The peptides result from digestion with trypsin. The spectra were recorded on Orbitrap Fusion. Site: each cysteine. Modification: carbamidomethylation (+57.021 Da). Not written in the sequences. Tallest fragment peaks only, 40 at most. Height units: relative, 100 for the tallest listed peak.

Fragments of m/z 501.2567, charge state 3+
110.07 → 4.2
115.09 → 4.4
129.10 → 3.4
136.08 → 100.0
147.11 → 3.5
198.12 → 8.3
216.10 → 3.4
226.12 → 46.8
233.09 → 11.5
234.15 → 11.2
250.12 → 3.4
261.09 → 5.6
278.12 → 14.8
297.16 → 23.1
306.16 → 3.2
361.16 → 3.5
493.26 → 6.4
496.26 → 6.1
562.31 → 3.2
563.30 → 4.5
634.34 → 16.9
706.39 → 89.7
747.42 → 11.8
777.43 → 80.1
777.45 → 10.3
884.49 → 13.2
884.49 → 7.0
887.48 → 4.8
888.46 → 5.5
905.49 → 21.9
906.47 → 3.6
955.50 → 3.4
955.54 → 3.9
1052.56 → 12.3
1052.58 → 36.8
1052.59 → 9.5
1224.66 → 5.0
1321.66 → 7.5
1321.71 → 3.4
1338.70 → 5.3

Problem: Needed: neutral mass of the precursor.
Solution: 1500.748 Da; that is (m/z − 1.00728) times 3.

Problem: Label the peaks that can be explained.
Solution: 110.07 (imm(H)), 129.10 (y1-H2O+), 136.08 (imm(Y)), 147.11 (y1+), 216.10 (internal NT), 234.15 (y2+), 250.12 (a2+), 261.09 (b2-NH3+), 278.12 (b2+), 306.16 (internal PAH), 361.16 (b3-H2O+), 562.31 (y11++), 563.30 (y5+), 634.34 (y6+), 747.42 (y7+), 884.49 (y8+), 1052.58 (y10+), 1224.66 (y12+), 1321.66 (y13-NH3+), 1338.70 (y13+)

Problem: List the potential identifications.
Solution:
  YNTAPAHIAETVSK - 0.99

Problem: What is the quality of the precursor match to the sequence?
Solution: Theoretical m/z 501.2597; mass error -6.0 ppm.

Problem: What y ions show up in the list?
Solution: y1, y2, y5, y6, y7, y8, y10, y11, y12 and y13.